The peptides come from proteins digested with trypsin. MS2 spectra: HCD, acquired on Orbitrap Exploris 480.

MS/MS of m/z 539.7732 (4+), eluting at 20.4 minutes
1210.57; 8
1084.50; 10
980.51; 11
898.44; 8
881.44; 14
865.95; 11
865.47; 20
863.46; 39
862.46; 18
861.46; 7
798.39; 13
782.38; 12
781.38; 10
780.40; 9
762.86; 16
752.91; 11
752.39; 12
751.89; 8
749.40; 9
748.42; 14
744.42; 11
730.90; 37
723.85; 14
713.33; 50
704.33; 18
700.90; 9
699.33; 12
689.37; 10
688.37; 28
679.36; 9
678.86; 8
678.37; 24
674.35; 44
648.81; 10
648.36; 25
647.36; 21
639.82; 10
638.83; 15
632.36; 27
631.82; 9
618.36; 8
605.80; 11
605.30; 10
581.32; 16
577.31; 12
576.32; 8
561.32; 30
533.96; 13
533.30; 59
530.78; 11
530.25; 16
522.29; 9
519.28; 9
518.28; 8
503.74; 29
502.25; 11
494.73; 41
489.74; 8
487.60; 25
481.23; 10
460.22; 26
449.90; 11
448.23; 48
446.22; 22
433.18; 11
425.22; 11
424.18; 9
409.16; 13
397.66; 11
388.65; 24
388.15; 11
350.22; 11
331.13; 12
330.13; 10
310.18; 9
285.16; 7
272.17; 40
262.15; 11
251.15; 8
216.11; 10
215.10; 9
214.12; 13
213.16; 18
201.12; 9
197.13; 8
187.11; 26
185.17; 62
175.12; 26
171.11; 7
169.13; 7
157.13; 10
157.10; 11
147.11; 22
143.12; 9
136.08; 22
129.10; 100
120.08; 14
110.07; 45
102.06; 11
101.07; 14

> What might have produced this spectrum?
GVHAHIVGEHGDSEVALWSR
Confidence in the match: very high, 99%

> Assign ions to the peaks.
imm(E) = 102.06 | imm(H) = 110.07 | a2 = 129.10 | b2 = 157.10 | y1 = 175.12 | y3-NH3++ = 216.11 | y2 = 262.15 | int(HIV) = 350.22 | y3 = 448.23 | b5 = 502.25 | b10++ = 519.28 | y4 = 561.32 | b12++ = 605.30 | b12++ 13C = 605.80 | y5 = 632.36 | b13++ = 648.81 | b14-H2O++ = 704.33 | b14++ = 713.33 | b15++ = 762.86 | b16++ = 798.39

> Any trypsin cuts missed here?
Count: 0.

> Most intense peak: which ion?
The signal at m/z 129.10 corresponds to a2, namely the first 2 residues (GV), charge 1+, minus CO.

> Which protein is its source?
L-lactate dehydrogenase (ldh, P62051, Nitratidesulfovibrio vulgaris), residues 164 to 183.

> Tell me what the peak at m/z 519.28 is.
Peak at m/z 519.28, assigned b10++: the first 10 residues (GVHAHIVGEH), charge 2+.